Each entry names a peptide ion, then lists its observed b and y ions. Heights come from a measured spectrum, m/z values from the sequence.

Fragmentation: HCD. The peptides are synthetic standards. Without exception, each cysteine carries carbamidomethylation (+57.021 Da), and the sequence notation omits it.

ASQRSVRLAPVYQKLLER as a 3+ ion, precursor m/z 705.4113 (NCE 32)
159.076 3 b2
175.119 98 y1
287.135 6 b3
304.162 6 y2
329.716 3 y5++
393.222 40 b7++
417.246 9 y3
443.236 4 b4
449.764 12 b8++
475.277 11 y7++
485.283 24 b9++
530.330 23 y4
573.338 30 y9++
583.344 14 b11++
608.856 5 y10++
658.425 29 y5
664.875 11 b12++
728.905 21 b13++
743.449 4 y12++
786.483 23 y6
792.952 28 b14++
836.499 20 y14++
849.494 14 b15++
906.036 20 b16++
949.547 30 y7
970.557 100 b17++
1048.615 8 y8
1145.668 35 y9
1216.705 6 y10
1329.789 7 y11

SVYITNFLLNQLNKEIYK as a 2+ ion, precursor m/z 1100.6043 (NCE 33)
147.113 14 y1
187.108 21 b2
310.176 45 y2
350.171 100 b3
423.260 14 y3
463.255 15 b4
552.303 18 y4
564.303 8 b5
678.346 3 b6
680.398 13 y5
761.935 2 y12++
794.441 19 y6
818.956 6 y13++
825.414 16 b7
869.480 17 y14++
907.525 16 y7
926.022 8 y15++
938.498 6 b8
1007.554 13 y16++
1035.583 9 y8
1149.626 32 y9
1262.710 31 y10
1375.794 22 y11
1522.863 10 y12
1636.906 6 y13
1737.953 7 y14

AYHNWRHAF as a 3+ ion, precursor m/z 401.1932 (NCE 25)
166.086 40 y1
235.108 5 b2
237.123 6 y2
372.167 4 b3
374.182 4 y3
415.706 9 y6++
483.228 24 b7++
484.236 100 y7++
518.747 8 b8++
565.768 30 y8++
716.363 9 y5
828.390 4 b6
830.406 15 y6

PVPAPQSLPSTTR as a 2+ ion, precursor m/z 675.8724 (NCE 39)
175.119 100 y1
197.128 36 b2
493.767 23 y9++
561.299 33 y5
674.383 16 y6
761.415 32 y7
889.474 12 y8
986.527 34 y9
1057.564 10 y10
1154.616 20 y11